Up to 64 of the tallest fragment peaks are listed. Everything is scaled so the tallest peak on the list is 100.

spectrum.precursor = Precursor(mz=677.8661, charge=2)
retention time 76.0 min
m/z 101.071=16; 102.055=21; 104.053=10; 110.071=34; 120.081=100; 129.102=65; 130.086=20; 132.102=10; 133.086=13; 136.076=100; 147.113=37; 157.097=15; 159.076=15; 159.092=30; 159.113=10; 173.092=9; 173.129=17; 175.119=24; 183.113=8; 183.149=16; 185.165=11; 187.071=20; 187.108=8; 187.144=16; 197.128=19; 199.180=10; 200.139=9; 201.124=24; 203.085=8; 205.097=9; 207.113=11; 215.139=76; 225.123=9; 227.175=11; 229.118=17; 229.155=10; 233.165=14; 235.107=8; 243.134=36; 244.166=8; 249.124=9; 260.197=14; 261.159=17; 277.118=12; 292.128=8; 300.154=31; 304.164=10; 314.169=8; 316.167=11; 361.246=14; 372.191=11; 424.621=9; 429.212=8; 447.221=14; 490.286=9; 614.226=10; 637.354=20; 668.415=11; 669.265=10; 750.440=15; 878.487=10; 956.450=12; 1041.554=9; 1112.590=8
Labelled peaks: y1+ +K (147.11) | y2+ +L (260.20) | y3+ +T (361.25) | y4+ +E (490.29) | y5+ +F (637.35) | y6+ +I (750.44) | y7+ +Q (878.49) | y8+ +Y (1041.55) | y9+ +A (1112.59) | b2+ +EL (243.13) | b3+ +A (314.17) | y1-H2O+ (129.10) | y1-NH3+ (130.09) | b2-H2O+ (225.12) | a1+ (102.06) | a2+ (215.14) | int. AY-CO (207.11) | int. IF-CO (233.17) | int. AY (235.11) | int. FE-CO (249.12) | int. IF (261.16) | int. FE (277.12) | int. YQ (292.13) | immonium Q (101.07) | immonium F (120.08) | immonium Y (136.08)
Proposed sequence: ELAYQIFETLK
Estimated confidence: near certain
Also possible: none
Modified residues: none
Elemental formula: C64H99N13O19
Theoretical neutral mass: 1353.7180 Da
Error: -0.3 ppm
Backbone bonds with an ion: 9 of 10
Measured neutral mass: 1353.718 Da
Stretches of unproven order: E1-L2

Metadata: Species sampled: Drosophila melanogaster. Peptides were generated by digestion with trypsin. Peptides were fragmented with HCD and the spectra were recorded on Q Exactive.